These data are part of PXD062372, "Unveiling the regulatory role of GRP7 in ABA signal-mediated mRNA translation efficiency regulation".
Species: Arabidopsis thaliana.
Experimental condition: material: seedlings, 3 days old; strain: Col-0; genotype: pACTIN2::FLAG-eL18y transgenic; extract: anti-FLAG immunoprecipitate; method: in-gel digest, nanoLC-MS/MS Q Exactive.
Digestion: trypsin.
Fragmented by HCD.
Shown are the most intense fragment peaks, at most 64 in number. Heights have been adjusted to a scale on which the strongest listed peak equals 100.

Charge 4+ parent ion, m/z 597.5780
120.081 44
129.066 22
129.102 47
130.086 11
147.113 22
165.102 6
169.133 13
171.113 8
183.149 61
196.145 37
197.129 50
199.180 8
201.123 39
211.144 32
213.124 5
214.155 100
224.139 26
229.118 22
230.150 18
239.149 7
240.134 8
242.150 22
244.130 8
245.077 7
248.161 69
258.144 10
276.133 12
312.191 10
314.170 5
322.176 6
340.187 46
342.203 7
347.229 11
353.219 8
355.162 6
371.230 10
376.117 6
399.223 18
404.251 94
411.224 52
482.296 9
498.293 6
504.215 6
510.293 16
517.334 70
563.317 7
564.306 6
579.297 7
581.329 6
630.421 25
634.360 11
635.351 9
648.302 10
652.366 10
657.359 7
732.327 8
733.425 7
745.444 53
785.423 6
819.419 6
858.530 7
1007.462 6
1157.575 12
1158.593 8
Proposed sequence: QIPIEAVFQKDEMIDIIGVTK (confidence 99%)
Formula: C108H179N25O33S
Error: +0.5 ppm
Share of listed intensity explained: 81%
Backbone bonds with an ion: 12 of 20
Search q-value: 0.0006
Measured neutral mass: 2386.283 Da
Order taken from the database: Q1-I2, P3-E5, V7-D11, E12-M13
Peak assignments: 120.081 is immonium F | 129.102 is y1-H2O | 130.086 is y1-NH3 | 147.113 is y1 | 171.113 is internal AV | 183.149 is internal IP-CO | 201.123 is internal VT | 211.144 is internal IP | 214.155 is a2 | 224.139 is b2-H2O | 229.118 is internal ID | 230.150 is y2-H2O | 240.134 is internal GVT-H2O | 242.150 is b2 | 244.130 is internal KD | 245.077 is internal DE | 248.161 is y2 | 258.144 is internal GVT | 276.133 is internal FQ | 314.170 is internal IEA | 322.176 is b3-NH3 | 340.187 is internal PIE | 342.203 is internal IDI | 347.229 is y3 | 371.230 is internal IGVT | 376.117 is internal DEM | 399.223 is internal DIIG | 404.251 is y4 | 411.224 is internal PIEA | 504.215 is internal KDEM | 510.293 is internal PIEAV | 517.334 is y5 | 563.317 is b5-H2O | 564.306 is b5-NH3 | 581.329 is b5 | 630.421 is y6 | 634.360 is b6-H2O | 635.351 is b11++ | 652.366 is b6 | 657.359 is internal PIEAVF | 733.425 is b7-H2O | 745.444 is y7 | 858.530 is y8